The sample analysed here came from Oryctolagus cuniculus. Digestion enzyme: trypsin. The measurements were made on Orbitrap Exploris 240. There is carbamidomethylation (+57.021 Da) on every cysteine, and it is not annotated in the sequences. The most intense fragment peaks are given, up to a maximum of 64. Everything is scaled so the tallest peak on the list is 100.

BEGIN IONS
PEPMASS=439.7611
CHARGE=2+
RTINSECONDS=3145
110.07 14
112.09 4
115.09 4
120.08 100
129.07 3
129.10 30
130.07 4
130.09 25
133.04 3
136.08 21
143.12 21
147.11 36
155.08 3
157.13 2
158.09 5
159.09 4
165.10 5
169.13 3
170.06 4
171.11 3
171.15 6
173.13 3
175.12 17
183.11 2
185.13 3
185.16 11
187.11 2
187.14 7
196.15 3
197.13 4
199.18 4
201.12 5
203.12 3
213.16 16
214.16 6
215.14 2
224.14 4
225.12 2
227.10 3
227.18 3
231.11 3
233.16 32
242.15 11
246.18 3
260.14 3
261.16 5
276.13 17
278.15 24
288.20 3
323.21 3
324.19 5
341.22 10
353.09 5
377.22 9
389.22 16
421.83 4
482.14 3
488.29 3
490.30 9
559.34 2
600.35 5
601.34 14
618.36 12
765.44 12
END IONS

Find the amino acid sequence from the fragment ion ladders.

With m/z 439.7611 and charge 2+, the precursor has a neutral mass of 877.508 Da.

y-ion series, C-terminus onward, starting at 19.018 (water plus a proton):
y1 147.11: +128.09 = K
y2 278.15: +131.04 = M
y3 377.22: +99.07 = V
y4 490.30: +113.08 = L/I
y5 618.36: +128.06 = Q
y6 765.44: +147.08 = F
Intact peptide (MH+) less the final y ion: 113.07 = L/I

b fragments, read from the N-terminus, starting with one proton (1.007):
b2 261.16: +260.15 = a gap that fits F + L/I (order open)
b3 389.22: +128.06 = Q

The match is LFQLVMK (calculated mass 877.510 Da). The mass differences alone cannot distinguish L from I.

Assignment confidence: confident, 99%
Interpreted peaks: [(120.08, "immonium F"), (129.10, "y1-H2O+"), (130.09, "y1-NH3+"), (147.11, "y1+"), (185.16, "internal-LV-CO"), (203.12, "internal-VM-CO"), (213.16, "internal-LV"), (214.16, "internal-QL-CO"), (231.11, "internal-VM"), (233.16, "a2+"), (242.15, "internal-QL"), (260.14, "y2-H2O+"), (261.16, "b2+"), (276.13, "internal-FQ"), (278.15, "y2+"), (341.22, "internal-QLV"), (377.22, "y3+"), (389.22, "b3+"), (488.29, "internal-FQLV"), (490.30, "y4+"), (601.34, "y5-NH3+"), (618.36, "y5+"), (765.44, "y6+")]